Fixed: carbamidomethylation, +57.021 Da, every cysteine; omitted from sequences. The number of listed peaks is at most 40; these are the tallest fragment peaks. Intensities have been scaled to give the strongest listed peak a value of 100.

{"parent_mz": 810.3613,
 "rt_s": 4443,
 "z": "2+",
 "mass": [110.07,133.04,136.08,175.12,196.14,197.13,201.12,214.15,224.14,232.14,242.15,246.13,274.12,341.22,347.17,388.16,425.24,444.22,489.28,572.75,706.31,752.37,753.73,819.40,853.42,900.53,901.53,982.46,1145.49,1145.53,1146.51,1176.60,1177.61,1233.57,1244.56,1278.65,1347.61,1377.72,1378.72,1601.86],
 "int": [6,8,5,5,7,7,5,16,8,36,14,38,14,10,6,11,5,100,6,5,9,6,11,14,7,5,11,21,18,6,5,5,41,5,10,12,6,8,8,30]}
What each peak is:
| m/z | ion |
|---|---|
| 175.12 | y1 |
| 232.14 | y2 |
| 347.17 | y3 |
| 444.22 | y4 |
| 706.31 | y6 |
| 819.40 | y7 |
| 982.46 | y8 |
| 1145.53 | y9 |
| 274.12 | b2 |
| 388.16 | b3 |
| 133.04 | a1 |
| 246.13 | a2 |
| 136.08 | imm. Y |
Proposed peptides: {"CLNSYYIFDPN(deam)GR": "very strong"}
PTMs: deamidation on N11
Formula: C72H102N18O23S
Mass error: -0.3 ppm
Intensity explained: 50%
Bonds covered: 10 of 12
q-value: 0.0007
Taxon: Drosophila melanogaster

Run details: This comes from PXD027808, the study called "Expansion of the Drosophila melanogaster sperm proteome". Species: Drosophila melanogaster. Experimental condition: strain: w1118; material: sperm from seminal vesicles; time: 7 days old; medium: cornmeal medium. Enzyme used for proteolysis: trypsin. The mass spectrometer was Q Exactive.